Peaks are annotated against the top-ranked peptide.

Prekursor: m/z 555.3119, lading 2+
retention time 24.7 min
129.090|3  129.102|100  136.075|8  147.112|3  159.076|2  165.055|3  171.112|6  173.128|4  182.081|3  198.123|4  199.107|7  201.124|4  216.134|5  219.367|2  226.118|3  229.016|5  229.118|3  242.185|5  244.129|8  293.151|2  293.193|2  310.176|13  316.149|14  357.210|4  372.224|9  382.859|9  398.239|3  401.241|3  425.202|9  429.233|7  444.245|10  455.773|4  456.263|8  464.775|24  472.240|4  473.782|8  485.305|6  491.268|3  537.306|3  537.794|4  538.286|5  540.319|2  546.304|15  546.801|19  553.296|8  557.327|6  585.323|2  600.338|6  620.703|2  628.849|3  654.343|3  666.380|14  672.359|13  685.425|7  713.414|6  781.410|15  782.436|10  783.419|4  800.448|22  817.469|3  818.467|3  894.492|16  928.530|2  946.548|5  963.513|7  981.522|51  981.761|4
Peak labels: y1 +Y 182.081 | y2 +K 310.176 | y3 +D 425.202 | y4 +K 553.296 | y5 +L 666.380 | y6 +D 781.410 | y7 +I 894.492 | y8 +S 981.522 | y8++ 491.268 | b2 +KS 216.134 | b4 +ID 444.245 | b5 +L 557.327 | b6 +K 685.425 | b7 +D 800.448 | b8++ +K 464.775 | y2-NH3 293.151 | y8-H2O 963.513 | b2-H2O 198.123 | b2-NH3 199.107 | b7-H2O 782.436 | b7-NH3 783.419 | b8-H2O++ 455.773 | b8-NH3++ 456.263 | precursor-H2O++ 546.304 | precursor-NH3++ 546.801 | int. SI-CO 173.128 | int. SI 201.124 | int. ID 229.118 | int. LK 242.185 | int. KD 244.129 | int. SID 316.149 | int. DLK 357.210 | int. KDK 372.224 | int. SIDL 429.233 | int. DLKD 472.240 | int. LKDK 485.305 | immonium Y 136.075
Peptide call: KSIDLKDKY (prob. 99%)
Chemical formula: C50H84N12O16; Calculated monoisotopic mass: 1108.6128 Da; Error: -3.2 ppm; Cleavages seen: 8 of 8; Protein match: 60 kDa heat shock protein, mitochondrial (HSPD1, P10809); Location: 82-90; Precursor neutral mass: 1108.609 Da; Residues the ladder does not order: none

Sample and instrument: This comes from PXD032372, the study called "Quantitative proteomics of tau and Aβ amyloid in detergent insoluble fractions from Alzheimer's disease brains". The biological material was derived from Homo sapiens. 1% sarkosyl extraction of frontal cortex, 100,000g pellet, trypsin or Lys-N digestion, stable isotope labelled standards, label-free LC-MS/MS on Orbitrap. Sample details: material: frontal cortex; clinical group: Alzheimer's disease. Cleavage enzyme: Lys-N. Fragmentation by HCD; spectra measured on Orbitrap Eclipse.